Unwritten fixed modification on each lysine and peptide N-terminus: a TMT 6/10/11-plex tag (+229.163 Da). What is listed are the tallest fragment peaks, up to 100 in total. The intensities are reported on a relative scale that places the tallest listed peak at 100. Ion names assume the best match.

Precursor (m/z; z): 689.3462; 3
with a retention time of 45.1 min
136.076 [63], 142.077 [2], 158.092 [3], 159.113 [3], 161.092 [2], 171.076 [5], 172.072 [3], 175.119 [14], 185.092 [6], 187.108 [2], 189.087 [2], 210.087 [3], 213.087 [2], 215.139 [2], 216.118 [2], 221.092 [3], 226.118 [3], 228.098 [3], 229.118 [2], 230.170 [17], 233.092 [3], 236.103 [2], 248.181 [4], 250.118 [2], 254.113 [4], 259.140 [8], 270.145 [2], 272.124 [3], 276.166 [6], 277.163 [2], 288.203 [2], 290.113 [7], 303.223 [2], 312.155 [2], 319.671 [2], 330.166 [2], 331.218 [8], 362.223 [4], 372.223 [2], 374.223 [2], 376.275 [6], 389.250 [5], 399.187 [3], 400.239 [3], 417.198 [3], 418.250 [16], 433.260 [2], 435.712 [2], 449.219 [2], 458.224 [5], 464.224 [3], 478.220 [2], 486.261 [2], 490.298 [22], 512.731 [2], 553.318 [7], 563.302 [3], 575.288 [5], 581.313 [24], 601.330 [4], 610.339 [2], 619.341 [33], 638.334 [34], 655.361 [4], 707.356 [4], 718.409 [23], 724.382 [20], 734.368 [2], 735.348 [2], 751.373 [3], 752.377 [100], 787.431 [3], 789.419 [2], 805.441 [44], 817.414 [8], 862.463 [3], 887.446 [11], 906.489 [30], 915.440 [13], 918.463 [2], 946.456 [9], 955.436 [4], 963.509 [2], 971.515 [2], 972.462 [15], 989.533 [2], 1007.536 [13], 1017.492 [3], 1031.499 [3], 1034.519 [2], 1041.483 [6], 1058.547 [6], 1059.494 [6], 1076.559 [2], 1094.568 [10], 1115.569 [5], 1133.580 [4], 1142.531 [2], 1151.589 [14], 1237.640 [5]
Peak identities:
136.076: imm Y
158.092: y1-NH3
159.113: int SV-CO
161.092: int ST-CO
171.076: int ST-H2O
172.072: int GN
175.119: y1
187.108: int SV
189.087: int ST
215.139: int TI
221.092: int YG
229.118: int VE
230.170: intact tag
259.140: y2-NH3
276.166: y2
303.223: a1
312.155: int VET-H2O
330.166: int VET
331.218: b1
372.223: y3-NH3
389.250: y3
400.239: b2-H2O
417.198: int TSVE
418.250: b2
490.298: y4
553.318: a3
563.302: b3-H2O
581.313: b3
601.330: y5-H2O
610.339: a4
619.341: y5
638.334: b4
718.409: y6
724.382: a5
734.368: b5-H2O
735.348: b5-NH3
752.377: b5
787.431: y7-H2O
805.441: y7
887.446: a6
906.489: y8
915.440: b6
955.436: b7-NH3
972.462: b7
989.533: y9-H2O
1007.536: y9
1031.499: a8
1041.483: b8-H2O
1059.494: b8
1076.559: y10-H2O
1094.568: y10
1133.580: y11-H2O
1142.531: b9-H2O
1151.589: y11
Best match: TSYGNYGSTTSVETITR
Conf.: 99%
PTMs: only the fixed ones
Chemical formula: C85[13C]4H141N22[15N]O33
Calculated mass: 2065.0167 Da
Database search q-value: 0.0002
Neutral mass: 2065.017 Da
Residues the ladder does not order: none

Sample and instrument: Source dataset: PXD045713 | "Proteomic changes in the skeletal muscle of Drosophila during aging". This one is from Drosophila melanogaster. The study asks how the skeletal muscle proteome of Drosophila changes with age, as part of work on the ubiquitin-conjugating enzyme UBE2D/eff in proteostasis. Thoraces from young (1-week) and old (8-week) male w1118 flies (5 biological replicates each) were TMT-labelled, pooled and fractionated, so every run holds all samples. Sample conditions: run type: fraction series; strain: w1118; material: thorax (skeletal muscle), male; mixed conditions: age 1 week and 8 weeks; fraction: 12. Cleaved with trypsin. Which instrument and fragmentation? Orbitrap Fusion and HCD.